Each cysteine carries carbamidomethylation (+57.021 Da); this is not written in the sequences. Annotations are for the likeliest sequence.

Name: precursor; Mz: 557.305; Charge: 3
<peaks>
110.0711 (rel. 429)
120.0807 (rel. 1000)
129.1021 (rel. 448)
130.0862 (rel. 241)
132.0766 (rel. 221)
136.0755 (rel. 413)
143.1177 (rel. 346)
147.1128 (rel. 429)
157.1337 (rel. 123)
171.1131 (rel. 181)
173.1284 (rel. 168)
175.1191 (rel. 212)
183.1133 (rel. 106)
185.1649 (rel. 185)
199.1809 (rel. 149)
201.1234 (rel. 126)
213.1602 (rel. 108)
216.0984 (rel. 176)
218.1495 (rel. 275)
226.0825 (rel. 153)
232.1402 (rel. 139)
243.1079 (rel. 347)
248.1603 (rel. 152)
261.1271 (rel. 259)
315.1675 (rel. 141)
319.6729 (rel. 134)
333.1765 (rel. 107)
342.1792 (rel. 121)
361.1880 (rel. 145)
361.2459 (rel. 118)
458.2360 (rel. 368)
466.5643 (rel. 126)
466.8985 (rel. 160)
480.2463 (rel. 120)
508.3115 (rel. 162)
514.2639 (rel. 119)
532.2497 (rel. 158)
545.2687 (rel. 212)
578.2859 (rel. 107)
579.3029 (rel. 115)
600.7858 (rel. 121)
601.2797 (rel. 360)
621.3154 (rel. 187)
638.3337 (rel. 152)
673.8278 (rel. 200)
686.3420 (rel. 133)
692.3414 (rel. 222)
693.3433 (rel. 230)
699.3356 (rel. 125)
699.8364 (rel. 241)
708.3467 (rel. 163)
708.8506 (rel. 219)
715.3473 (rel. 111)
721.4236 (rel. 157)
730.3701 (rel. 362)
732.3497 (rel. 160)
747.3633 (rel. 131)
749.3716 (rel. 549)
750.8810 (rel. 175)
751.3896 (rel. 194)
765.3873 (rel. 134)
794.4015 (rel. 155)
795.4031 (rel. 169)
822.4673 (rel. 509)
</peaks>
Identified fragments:
ion	m/z
y1 +K	147.11
y2 +T	248.16
y3 +I	361.25
y4 +F	508.31
y6 +NV	721.42
y7 +T	822.47
b6	621.32
b7 +Q	749.37
y1-H2O	129.10
y1-NH3	130.09
b7-NH3	732.35
int VTN	315.17
int VNQ	342.18
int NVF	361.19
Imm-H	110.07
Imm-F	120.08
Candidate: NGVHVNQVTNVFITK
Confidence: high
Elemental formula: C74H120N22O22
Intensity explained: 35%
Backbone bonds with an ion: 8 of 14
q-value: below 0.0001
From protein: Ectonucleotide pyrophosphatase/phosphodiesterase family member 5 (Enpp5, Q9EQG7)
Protein positions: 57-71
Measured neutral mass: 1668.893 Da
Residues the ladder does not order: N1-N6, N10-V11

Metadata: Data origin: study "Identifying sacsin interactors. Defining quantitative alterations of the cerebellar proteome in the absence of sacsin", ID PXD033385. Species listed for the study: Homo sapiens and Mus musculus. Recorded for this sample: strain: C57BL/6; material: cerebellum; genotype: wild type; extract: whole tissue lysate (8 M urea); method: Orbitrap Exploris 480. Protease for the digest: trypsin. Fragmented using HCD.